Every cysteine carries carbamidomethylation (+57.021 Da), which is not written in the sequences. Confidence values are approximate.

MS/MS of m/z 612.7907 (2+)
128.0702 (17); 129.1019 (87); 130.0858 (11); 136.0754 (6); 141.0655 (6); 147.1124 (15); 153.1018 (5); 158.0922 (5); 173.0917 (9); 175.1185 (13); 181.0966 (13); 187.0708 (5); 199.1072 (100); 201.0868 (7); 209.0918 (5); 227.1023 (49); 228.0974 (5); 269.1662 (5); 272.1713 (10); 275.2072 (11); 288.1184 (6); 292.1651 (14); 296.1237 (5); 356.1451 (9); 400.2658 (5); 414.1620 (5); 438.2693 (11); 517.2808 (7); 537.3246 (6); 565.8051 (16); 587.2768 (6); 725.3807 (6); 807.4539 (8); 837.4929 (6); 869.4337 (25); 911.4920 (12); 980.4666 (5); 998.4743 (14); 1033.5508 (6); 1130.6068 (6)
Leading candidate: [Delta:H(2)C(2)]-EAEGSSAEYKK, strong, 85%
Explained intensity: 73%
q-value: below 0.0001
Species: Homo sapiens
Order not shown by the fragments: E1-A2, G4-S5, S6-E8
Assignments:
- 128.0702: a1
- 129.1019: y1-H2O
- 130.0858: y1-NH3
- 136.0754: imm. Y
- 147.1124: y1
- 173.0917: internal-AE-CO
- 187.0708: internal-EG
- 199.1072: a2
- 201.0868: internal-AE
- 209.0918: b2-H2O
- 227.1023: b2
- 275.2072: y2
- 288.1184: internal-SAE
- 292.1651: internal-YK
- 356.1451: b3
- 438.2693: y3
- 725.3807: y6
- 869.4337: y8
- 980.4666: y9-H2O
- 998.4743: y9

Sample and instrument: Taxon: Homo sapiens. Sample conditions: strain: OCI-AML5; material: cells. Peptides were produced with trypsin as the protease. Instrument = Q Exactive HF; fragmentation = HCD.